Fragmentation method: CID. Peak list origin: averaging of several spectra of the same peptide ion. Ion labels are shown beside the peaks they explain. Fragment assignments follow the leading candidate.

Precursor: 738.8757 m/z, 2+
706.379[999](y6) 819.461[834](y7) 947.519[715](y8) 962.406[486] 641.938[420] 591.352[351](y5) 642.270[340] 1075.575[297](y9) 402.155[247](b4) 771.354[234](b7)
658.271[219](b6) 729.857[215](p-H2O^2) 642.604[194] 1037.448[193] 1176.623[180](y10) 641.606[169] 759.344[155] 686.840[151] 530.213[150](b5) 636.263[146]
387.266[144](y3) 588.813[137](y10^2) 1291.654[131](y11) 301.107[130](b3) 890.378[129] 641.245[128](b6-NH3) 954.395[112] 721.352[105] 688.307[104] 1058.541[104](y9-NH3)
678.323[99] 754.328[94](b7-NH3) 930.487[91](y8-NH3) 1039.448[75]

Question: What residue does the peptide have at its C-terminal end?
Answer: Arginine (R).

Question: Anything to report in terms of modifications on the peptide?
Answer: Yes, the peptide carries deamidation on N8.

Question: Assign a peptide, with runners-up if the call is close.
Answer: NADTQQLN[Deamidated]GFIVR (prob. 0.99)

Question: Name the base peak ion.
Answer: m/z 706.379 = y6; the last 6 residues (NGFIVR), charge 1+.

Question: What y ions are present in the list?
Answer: y3, y5, y6, y7, y8, y9, y10 and y11.

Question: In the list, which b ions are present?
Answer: b3, b4, b5, b6 and b7.

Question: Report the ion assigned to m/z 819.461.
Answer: At m/z 819.461: y7, corresponding to the last 7 residues (LNGFIVR), charge 1+.